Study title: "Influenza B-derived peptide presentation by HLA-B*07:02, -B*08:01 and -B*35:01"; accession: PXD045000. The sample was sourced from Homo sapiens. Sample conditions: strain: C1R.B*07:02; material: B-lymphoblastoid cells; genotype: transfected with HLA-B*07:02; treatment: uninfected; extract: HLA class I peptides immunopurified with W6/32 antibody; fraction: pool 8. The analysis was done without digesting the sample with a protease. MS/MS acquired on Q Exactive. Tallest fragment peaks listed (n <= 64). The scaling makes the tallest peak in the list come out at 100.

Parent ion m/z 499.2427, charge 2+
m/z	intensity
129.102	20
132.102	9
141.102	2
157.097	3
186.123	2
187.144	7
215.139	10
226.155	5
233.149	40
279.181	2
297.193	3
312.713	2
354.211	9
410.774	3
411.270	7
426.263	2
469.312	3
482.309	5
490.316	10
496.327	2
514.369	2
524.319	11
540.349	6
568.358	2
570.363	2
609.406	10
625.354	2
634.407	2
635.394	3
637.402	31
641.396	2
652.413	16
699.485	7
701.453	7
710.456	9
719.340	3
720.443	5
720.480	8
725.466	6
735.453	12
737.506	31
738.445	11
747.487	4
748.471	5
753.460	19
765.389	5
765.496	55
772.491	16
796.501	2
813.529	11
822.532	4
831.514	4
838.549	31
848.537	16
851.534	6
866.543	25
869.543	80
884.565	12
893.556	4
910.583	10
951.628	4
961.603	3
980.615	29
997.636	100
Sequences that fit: {"APHNLGEM[Oxidation]L": "strong, 90%"}
Modifications: oxidation on M8 | Mass error: +1.0 ppm | Bonds covered: 2 of 8 | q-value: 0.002 | Source protein: Activating molecule in BECN1-regulated autophagy protein 1 (AMBRA1, Q9C0C7) | Organism: Homo sapiens
Annotated peaks: y1 at 132.102, a2 at 141.102, y2-CH4SO at 215.139, b7 at 719.340, y7-CH4SO at 765.389
Likely interfering peptide: KPAGKGLITI [z=2] - b2 at 226.155, y2 at 233.149, b3 at 297.193, b4 at 354.211, b5 at 482.309, b7 at 652.413, y7 at 701.453, b8 at 765.496, y8 at 772.491, b9 at 866.543, y9 at 869.543